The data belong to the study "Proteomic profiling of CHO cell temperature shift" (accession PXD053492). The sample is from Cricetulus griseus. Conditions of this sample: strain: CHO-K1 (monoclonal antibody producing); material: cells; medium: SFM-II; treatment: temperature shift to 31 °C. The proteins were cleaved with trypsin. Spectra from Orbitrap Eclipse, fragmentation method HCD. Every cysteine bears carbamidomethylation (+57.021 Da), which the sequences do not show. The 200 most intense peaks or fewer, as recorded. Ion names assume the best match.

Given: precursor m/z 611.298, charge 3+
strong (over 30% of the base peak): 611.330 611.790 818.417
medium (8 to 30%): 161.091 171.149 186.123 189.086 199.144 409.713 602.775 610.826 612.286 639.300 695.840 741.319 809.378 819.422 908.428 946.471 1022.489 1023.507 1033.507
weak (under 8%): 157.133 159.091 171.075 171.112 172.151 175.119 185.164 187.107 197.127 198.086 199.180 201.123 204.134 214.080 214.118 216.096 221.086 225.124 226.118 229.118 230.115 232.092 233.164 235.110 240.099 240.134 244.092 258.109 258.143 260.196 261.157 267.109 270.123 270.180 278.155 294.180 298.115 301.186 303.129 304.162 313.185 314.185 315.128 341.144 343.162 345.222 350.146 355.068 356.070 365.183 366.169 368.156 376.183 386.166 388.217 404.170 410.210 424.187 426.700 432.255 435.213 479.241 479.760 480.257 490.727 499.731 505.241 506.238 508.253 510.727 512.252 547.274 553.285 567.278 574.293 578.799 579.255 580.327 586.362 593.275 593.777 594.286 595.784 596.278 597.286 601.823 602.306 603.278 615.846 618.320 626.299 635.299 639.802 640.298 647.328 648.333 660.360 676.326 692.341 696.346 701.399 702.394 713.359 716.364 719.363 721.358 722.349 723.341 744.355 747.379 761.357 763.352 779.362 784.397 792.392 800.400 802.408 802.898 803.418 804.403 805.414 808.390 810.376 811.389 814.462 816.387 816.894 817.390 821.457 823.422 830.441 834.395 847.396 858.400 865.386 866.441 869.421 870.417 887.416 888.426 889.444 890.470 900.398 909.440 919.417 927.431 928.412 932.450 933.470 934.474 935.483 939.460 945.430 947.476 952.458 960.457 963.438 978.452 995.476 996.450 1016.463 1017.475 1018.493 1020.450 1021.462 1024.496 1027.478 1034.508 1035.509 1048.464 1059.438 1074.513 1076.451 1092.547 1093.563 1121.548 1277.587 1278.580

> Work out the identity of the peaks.
175.119  y1 +R
304.162  y2 +E
719.363  y6
834.395  y7 +D
963.438  y8 +E
1020.450  y9 +G
510.727  y9²⁺
567.278  y10²⁺ +L
595.784  y11²⁺ +G
1277.587  y12 +S
639.300  y12²⁺
695.840  y13²⁺ +L
802.408  y15²⁺ +NV
229.118  b2 +VE
343.162  b3 +N
816.387  y7-H2O
945.430  y8-H2O
858.400  y16-NH3²⁺
201.123  a2
639.802  y12²⁺ iso1
640.298  y12²⁺ iso2
696.346  y13²⁺ iso1
817.390  y7-H2O iso1
1021.462  y9 iso1
1278.580  y12 iso1

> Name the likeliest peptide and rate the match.
VENVLSGLGEDASKEER, 0.90
Looks chimeric with: VVNVSSMESLR, charge 2, m/z 610.81; its peaks: b2 199.144, b3 313.185, y6 722.349, y7 809.378, y9 1022.489